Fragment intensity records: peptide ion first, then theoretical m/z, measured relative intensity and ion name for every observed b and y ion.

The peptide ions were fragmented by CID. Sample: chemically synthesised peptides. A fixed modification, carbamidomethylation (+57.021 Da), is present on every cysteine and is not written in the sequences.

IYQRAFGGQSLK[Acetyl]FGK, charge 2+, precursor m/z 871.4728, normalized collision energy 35
351.203	37	y3+
405.213	2	b3+
425.245	1	y7++
482.267	1	y9++
511.264	2	b9++
521.308	33	y4+
554.780	3	b10++
555.801	1	y10++
561.314	15	b4+
611.322	2	b11++
632.352	14	b5+
634.392	11	y5+
669.370	5	y12++
696.375	8	b12++
721.424	25	y6+
733.399	14	y13++
769.909	3	b13++
779.420	34	b6+
798.420	5	b14++
814.931	23	y14++
836.441	17	b7+
849.483	11	y7+
893.463	10	b8+
906.504	11	y8+
963.526	35	y9+
1021.521	37	b9+
1108.553	21	b10+
1110.594	17	y10+
1181.631	18	y11+
1221.637	64	b11+
1337.732	5	y12+
1391.743	100	b12+
1465.791	3	y13+
1538.811	38	b13+
1595.833	14	b14+

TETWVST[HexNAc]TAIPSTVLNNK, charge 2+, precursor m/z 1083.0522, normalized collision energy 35
488.283	3	y4+
518.225	1	b4+
617.293	6	b5+
688.399	1	y6+
704.325	3	b6+
824.444	3	y14++
872.484	100	y8+
917.483	2	y15++
968.007	3	y16++
985.568	21	y9+
1008.452	1	b7+
1056.605	11	y10+
1157.652	4	y11+
1293.621	6	b10+
1548.812	4	y13+

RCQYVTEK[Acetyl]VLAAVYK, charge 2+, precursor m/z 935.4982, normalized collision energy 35
310.176	21	y2+
317.139	3	b2+
382.239	2	y7++
409.245	19	y3+
445.198	8	b3+
469.213	1	b7++
480.282	27	y4+
531.813	3	y9++
551.319	27	y5+
554.266	22	b8++
603.800	71	b9++
608.261	10	b4+
631.871	4	y11++
660.342	71	b10++
664.403	20	y6+
695.861	76	b11++
707.329	35	b5+
713.403	2	y12++
731.380	41	b12++
763.471	16	y7+
777.432	2	y13++
780.914	7	b13++
808.377	11	b6+
857.448	6	y14++
862.445	12	b14++
937.420	2	b7+
1062.619	6	y9+
1107.525	36	b8+
1163.667	14	y10+
1206.594	49	b9+
1262.735	5	y11+
1319.678	50	b10+
1390.715	48	b11+
1425.799	3	y12+
1461.752	62	b12+
1560.820	100	b13+
1713.888	4	y14+
1723.884	17	b14+

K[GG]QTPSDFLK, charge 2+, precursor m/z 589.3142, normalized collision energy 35
260.197	15	y2+
261.650	2	y4++
285.156	3	b4++
305.166	4	y5++
328.672	3	b5++
353.692	28	y6++
371.204	48	b2+
386.185	1	b6++
407.265	42	y3+
459.719	8	b7++
468.245	5	y8++
472.251	62	b3+
516.261	9	b8++
522.292	7	y4+
569.304	8	b4+
609.324	6	y5+
656.336	3	b5+
706.377	99	y6+
771.363	40	b6+
807.425	100	y7+
918.432	24	b7+
935.483	5	y8+
1031.516	36	b8+

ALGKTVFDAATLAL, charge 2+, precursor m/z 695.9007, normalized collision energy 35
203.139	2	y2+
316.223	2	y3+
370.245	5	b4+
417.271	6	y4+
452.250	2	b9++
471.293	3	b5+
488.308	7	y5+
538.293	15	b11++
559.345	4	y6+
570.361	13	b6+
594.835	37	b12++
603.840	5	y12++
630.353	100	b13++
660.382	2	y13++
674.372	6	y7+
717.429	11	b7+
821.440	7	y8+
832.456	7	b8+
903.493	13	b9+
920.509	1	y9+
974.531	22	b10+
1075.578	15	b11+
1188.662	12	b12+
1206.673	1	y12+

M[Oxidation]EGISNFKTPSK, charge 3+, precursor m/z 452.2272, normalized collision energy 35
147.113	4	y1+
216.626	4	y4++
234.145	5	y2+
277.085	9	b2+
280.674	2	y5++
331.198	48	y3+
334.107	8	b3+
354.208	2	y6++
411.229	17	y7++
432.245	100	y4+
447.191	1	b4+
454.745	1	y8++
462.218	10	b8++
511.287	5	y9++
512.742	10	b9++
534.223	17	b5+
539.798	23	y10++
560.340	5	y5+
561.268	4	b10++
604.784	12	b11++
821.452	3	y7+
908.484	2	y8+

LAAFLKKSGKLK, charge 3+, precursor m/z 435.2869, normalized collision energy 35
185.128	18	b2+
256.166	3	b3+
266.676	2	y5++
330.724	3	y6++
386.758	4	b7++
394.771	3	y7++
403.234	3	b4+
445.313	2	y4+
451.313	7	y8++
516.318	5	b5+
522.832	2	b10++
524.847	13	y9++
532.345	11	y5+
560.366	100	y10++
579.374	7	b11++
595.885	55	y11++
660.440	3	y6+
772.508	1	b7+

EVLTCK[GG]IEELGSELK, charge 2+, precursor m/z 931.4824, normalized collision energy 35
260.197	2	y2+
342.202	5	b3+
388.213	1	y7++
389.239	4	y3+
443.250	4	b4+
452.735	1	y8++
476.271	14	y4+
509.277	1	y9++
533.293	57	y5+
603.281	2	b5+
608.798	2	b9++
630.346	5	y10++
646.377	45	y6+
665.340	8	b10++
693.850	2	b11++
710.361	33	y11++
737.366	3	b12++
760.885	100	y12++
775.420	45	y7+
801.888	4	b13++
817.427	98	y13++
845.419	12	b6+
858.430	2	b14++
866.961	11	y14++
904.462	94	y8+
958.503	14	b7+
1017.546	61	y9+
1087.545	13	b8+
1216.588	16	b9+
1259.684	42	y10+
1329.672	20	b10+
1386.693	4	b11+
1419.715	31	y11+
1473.725	4	b12+
1520.762	21	y12+
1602.768	6	b13+
1633.847	5	y13+
1715.852	5	b14+

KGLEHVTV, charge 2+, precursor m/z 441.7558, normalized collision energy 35
219.134	28	y2+
283.158	2	b5++
318.202	4	y3+
332.692	10	b6++
383.216	100	b7++
428.250	3	b4+
455.261	3	y4+
565.309	15	b5+
664.378	45	b6+
697.388	1	y6+
754.409	10	y7+
765.425	4	b7+